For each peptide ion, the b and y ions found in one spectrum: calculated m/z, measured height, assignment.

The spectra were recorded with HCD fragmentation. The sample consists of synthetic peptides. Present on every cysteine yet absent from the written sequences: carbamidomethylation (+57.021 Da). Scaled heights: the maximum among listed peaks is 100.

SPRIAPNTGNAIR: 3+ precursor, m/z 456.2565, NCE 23
175.119: 17 y1, 185.092: 1 b2, 227.642: 2 b4^2
237.145: 5 y4^2, 263.161: 28 b5^2, 265.656: 3 y5^2
288.203: 19 y2, 311.687: 49 b6^2, 316.180: 26 y6^2
341.193: 3 b3, 359.240: 36 y3, 368.709: 32 b7^2
419.233: 47 b8^2, 421.728: 53 y8^2, 447.743: 11 b9^2
454.277: 11 b4, 457.246: 3 y9^2, 473.283: 57 y4
504.765: 3 b10^2, 525.314: 100 b5, 530.305: 82 y5
540.283: 5 b11^2, 591.839: 2 y11^2, 631.352: 29 y6
736.410: 29 b7, 745.395: 8 y7, 837.458: 2 b8
842.448: 2 y8, 894.479: 1 b9

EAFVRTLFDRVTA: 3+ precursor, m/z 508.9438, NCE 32
191.103: 8 y2, 201.087: 7 b2, 354.687: 4 y6^2
446.272: 15 y4, 539.804: 59 y9^2, 561.299: 38 y5
589.338: 60 y10^2, 662.872: 93 y11^2, 698.391: 21 y12^2
708.367: 100 y6, 718.388: 2 b12^2, 821.452: 6 y7
922.499: 6 y8

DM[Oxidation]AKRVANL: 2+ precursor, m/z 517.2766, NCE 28
246.145: 27 y2, 263.070: 40 b2, 334.107: 13 b3
386.245: 20 y7^2, 394.708: 27 b7^2, 451.729: 53 b8^2
459.763: 100 y8^2, 572.352: 33 y5, 618.303: 13 b5
700.446: 33 y6, 717.371: 13 b6, 771.484: 80 y7
788.408: 27 b7

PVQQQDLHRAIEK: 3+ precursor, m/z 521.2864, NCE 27
147.113: 10 y1, 197.128: 25 b2, 325.187: 10 b3
433.764: 20 y7^2, 555.307: 5 y9^2, 619.336: 20 y10^2
643.852: 5 b11^2, 683.365: 100 y11^2, 696.331: 10 b6
708.373: 20 b12^2, 732.900: 45 y12^2

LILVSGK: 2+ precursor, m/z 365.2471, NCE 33
147.113: 16 y1, 204.134: 27 y2, 227.175: 22 b2
291.166: 100 y3, 390.235: 26 y4, 503.319: 52 y5
616.403: 10 y6

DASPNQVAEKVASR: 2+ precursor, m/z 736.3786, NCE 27
175.119: 2 y1, 187.071: 4 b2, 262.151: 2 y2
274.103: 4 b3, 333.188: 6 y3, 432.257: 5 y4
494.283: 2 y9^2, 551.304: 3 y10^2, 560.352: 6 y5
599.831: 100 y11^2, 613.258: 3 b6, 643.347: 38 y12^2
678.865: 21 y13^2, 689.394: 5 y6, 712.326: 4 b7
760.431: 22 y7, 783.363: 1 b8, 859.500: 13 y8
987.558: 4 y9, 1101.601: 4 y10, 1139.569: 3 b11
1198.654: 12 y11